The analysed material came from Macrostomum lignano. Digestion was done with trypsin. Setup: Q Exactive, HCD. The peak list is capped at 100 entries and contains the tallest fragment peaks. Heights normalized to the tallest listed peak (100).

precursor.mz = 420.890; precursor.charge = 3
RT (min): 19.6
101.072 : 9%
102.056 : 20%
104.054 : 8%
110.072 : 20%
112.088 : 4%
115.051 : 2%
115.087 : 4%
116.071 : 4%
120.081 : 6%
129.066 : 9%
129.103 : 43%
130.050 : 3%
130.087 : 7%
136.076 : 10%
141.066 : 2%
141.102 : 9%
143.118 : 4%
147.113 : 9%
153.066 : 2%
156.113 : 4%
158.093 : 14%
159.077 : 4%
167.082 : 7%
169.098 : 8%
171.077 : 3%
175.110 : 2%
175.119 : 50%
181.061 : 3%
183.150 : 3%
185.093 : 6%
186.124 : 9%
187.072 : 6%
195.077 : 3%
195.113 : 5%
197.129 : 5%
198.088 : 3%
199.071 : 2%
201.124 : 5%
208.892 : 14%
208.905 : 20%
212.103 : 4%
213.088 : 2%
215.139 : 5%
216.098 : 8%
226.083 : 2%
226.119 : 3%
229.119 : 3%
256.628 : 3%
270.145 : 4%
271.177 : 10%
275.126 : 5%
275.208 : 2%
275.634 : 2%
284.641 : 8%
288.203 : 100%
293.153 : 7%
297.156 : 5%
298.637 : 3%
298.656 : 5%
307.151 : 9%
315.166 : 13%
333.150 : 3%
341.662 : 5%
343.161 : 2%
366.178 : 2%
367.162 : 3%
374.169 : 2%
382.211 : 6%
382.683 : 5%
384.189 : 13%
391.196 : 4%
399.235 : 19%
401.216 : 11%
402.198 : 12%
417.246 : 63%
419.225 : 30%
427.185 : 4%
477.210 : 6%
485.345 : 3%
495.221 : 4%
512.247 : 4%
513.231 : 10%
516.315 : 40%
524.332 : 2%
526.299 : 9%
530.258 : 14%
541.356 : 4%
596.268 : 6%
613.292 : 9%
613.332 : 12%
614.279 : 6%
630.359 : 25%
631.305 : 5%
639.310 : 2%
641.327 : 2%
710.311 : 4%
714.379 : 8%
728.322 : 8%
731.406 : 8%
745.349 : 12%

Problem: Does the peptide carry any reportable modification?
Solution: No.

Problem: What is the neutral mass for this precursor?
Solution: Applying (m/z − 1.00728) × 3 yields 1259.648 Da.

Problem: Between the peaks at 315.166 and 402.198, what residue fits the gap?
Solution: Taking the difference yields 87.032, in agreement with serine (S), residue mass 87.032.

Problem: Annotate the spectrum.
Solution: imm. Q (101.072), imm. E (102.056), imm. R-NH3 (112.088), y1-NH3 (158.093), int(GE-CO) (159.077), b2-NH3 (169.098), y1 (175.119), b2 (186.124), int(GE) (187.072), int(SQ-H2O) (198.088), int(VE-CO) (201.124), int(SQ) (216.098), int(VE) (229.119), b5-H2O(2+) (256.628), y2-NH3 (271.177), y2 (288.203), b3-H2O (297.156), b6-H2O(2+) (307.151), b3 (315.166), int(NVE) (343.161), b4-H2O (384.189), y3-H2O (399.235), b4 (402.198), y3 (417.246), b5-H2O (512.247), b5-NH3 (513.231), y4 (516.315), b5 (530.258), b6-H2O (613.292), y5-NH3 (613.332), b6-NH3 (614.279), y5 (630.359), b6 (631.305), y6-NH3 (714.379), b7-NH3 (728.322), y6 (731.406), b7 (745.349)

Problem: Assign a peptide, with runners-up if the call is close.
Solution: KGESQTNVEIR - 99%

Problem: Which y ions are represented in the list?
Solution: y1, y2, y3, y4, y5 and y6.

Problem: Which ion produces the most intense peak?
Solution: m/z: 288.203 | Ion: y2 | Description: the last 2 residues (IR), charge 1+

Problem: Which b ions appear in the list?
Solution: b2, b3, b4, b5, b6 and b7.